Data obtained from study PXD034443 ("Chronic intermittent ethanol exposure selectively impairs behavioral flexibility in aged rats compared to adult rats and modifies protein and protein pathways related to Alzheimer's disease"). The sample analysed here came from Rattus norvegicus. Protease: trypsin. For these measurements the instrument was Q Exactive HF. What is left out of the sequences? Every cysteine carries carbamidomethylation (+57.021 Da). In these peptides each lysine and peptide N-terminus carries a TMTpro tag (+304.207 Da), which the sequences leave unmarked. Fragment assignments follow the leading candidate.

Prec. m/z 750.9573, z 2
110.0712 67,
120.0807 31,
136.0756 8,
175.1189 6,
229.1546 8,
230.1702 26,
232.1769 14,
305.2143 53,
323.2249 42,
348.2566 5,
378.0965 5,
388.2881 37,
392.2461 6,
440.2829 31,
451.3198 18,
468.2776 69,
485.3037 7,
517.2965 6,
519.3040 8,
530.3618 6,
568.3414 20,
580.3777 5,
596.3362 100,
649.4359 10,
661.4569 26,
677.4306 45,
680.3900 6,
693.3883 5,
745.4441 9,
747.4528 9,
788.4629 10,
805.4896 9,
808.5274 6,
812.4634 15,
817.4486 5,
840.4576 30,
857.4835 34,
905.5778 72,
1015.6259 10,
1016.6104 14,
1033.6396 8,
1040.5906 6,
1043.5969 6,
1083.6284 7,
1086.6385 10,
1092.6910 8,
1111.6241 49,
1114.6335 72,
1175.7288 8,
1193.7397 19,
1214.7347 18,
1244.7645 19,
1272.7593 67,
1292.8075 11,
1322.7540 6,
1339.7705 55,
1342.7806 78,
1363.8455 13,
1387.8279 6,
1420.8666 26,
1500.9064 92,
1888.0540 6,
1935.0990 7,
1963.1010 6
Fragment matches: 229.1546 -> y2; 661.4569 -> y3; 808.5274 -> y4; 905.5778 -> y5; 1033.6396 -> y6; 468.2776 -> b1; 596.3362 -> b2; 693.3883 -> b3; 840.4576 -> b4; 1272.7593 -> b5; 1016.6104 -> y6-NH3; 440.2829 -> a1; 568.3414 -> a2; 812.4634 -> a4; 1244.7645 -> a5; 1500.9064 -> precursor; 677.4306 -> PFK internal; 805.4896 -> QPFK internal; 120.0807 -> immonium F; 136.0756 -> immonium Y; 305.2143 -> intact tag
Proposed peptide: YQPFKPL
Conf.: probable, 95%
Close rivals: none close
Chemical formula: C61[13C]14H115N11[15N]4O16 | Intensity explained: 49% | Backbone bonds with an ion: 5 of 6 | Protein match: 26S proteasome non-ATPase regulatory subunit 1 (Psmd1, O88761) | Residues: 900-906 | Species: Rattus norvegicus | Neutral mass: 1499.900 Da | Cleavage: one end was not made by the enzyme | Residues the ladder does not order: P6-L7